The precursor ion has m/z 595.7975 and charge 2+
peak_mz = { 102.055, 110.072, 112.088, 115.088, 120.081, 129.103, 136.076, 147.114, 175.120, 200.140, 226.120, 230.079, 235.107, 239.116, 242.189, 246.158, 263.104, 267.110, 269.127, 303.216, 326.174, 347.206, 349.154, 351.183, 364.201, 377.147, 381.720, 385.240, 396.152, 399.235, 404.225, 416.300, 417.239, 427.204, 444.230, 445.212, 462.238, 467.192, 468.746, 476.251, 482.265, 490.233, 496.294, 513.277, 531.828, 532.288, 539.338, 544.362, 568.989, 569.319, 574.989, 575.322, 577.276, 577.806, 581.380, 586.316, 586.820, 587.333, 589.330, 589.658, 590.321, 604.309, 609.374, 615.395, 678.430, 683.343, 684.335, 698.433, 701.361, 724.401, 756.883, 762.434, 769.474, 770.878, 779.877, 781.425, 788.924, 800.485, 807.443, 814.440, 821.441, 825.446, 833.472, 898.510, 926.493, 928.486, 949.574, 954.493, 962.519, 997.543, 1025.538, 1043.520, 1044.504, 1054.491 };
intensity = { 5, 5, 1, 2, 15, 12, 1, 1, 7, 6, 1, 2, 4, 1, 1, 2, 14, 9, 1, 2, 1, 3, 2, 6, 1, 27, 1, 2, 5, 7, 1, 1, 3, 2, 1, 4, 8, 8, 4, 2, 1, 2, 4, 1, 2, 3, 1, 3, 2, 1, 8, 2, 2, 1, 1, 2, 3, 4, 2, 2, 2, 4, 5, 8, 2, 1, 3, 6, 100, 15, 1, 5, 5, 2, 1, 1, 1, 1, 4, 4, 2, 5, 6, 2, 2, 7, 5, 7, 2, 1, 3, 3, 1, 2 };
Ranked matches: {"FDNIPQETAR": "99%"}
Modifications: none; Theoretical neutral mass: 1189.5728 Da; Precursor mass error: +6.5 ppm; Share of listed intensity explained: 50%; Bonds covered: 9 of 9; From protein: Aminotransferase class I and II (DEACI_1389, A0A8S0WXN3)
Ion assignments: y1 = 175.12 | y2 = 246.16 | y3 = 347.21 | y4 = 476.25 | y5 = 604.31 | y6 = 701.36 | y6²⁺ = 351.18 | y7 = 814.44 | y8 = 928.49 | y9 = 1043.52 | b2 = 263.10 | b3 = 377.15 | b4 = 490.23 | y6-H2O = 683.34 | y6-NH3 = 684.34 | a2 = 235.11 | a3 = 349.15 | a4 = 462.24 | internal PQ = 226.12 | internal DN = 230.08 | imm. E = 102.06 | imm. R-NH3 = 112.09 | imm. F = 120.08
Probable second peptide in the scan: RIEPLDTEAM[Oxidation]AQIRK, 3+, precursor 596.32. Ions: y1 = 147.11 | y2 = 303.22 | b3 = 399.24 | y3 = 416.30 | b4 = 496.29 | y4 = 544.36 | b5 = 609.37 | y5 = 615.40 | b6 = 724.40 | y6 = 762.43 | b7 = 825.45 | y7 = 833.47 | b8 = 954.49 | y8 = 962.52 | b9 = 1025.54

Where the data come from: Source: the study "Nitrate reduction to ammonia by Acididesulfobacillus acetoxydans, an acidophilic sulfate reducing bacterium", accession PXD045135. Origin (species): Acididesulfobacillus acetoxydans. The sample: strain: DSM 29876; material: cells; medium: anoxic basal medium with glycerol and yeast extract; time: mid-exponential phase; treatment: sulfate as electron acceptor (20 mM sulfate). Cleaved with trypsin. Fragment spectra were generated by HCD and measured on Orbitrap Exploris 480.